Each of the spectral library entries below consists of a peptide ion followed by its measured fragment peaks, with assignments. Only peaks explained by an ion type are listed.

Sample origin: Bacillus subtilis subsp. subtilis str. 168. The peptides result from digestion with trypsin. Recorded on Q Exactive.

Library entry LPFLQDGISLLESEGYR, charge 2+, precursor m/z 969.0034
101.071 75 imm. Q
102.055 60 imm. E
120.081 724 imm. F
136.076 323 imm. Y
171.113 64 int(GI)
175.119 261 y1
183.150 457 a2
187.071 50 int(EG)
201.124 102 int(IS)
211.144 620 b2
215.139 71 int(LE-28)
217.134 352 int(PF-28)
242.149 114 int(LQ)
243.134 117 int(LE)
244.093 49 int(QD)
245.130 563 int(PF)
358.213 999 b3
395.205 173 y3
414.199 44 int(LQDG)
443.301 210 a4
471.296 165 b4
486.271 187 int(PFLQ)
524.253 46 y4
599.357 113 b5
601.301 92 int(PFLQD)
611.278 199 y5
714.379 166 b6
740.322 181 y6
771.402 92 b7
853.406 196 y7
884.480 44 b8
966.485 140 y8
1053.523 837 y9
1166.609 93 y10
1223.626 750 y11
1338.659 831 y12
1449.696 117 y13-17
1466.718 746 y13
1579.799 258 y14
1726.881 125 y15
1823.914 230 y16
Probability correct: 0.99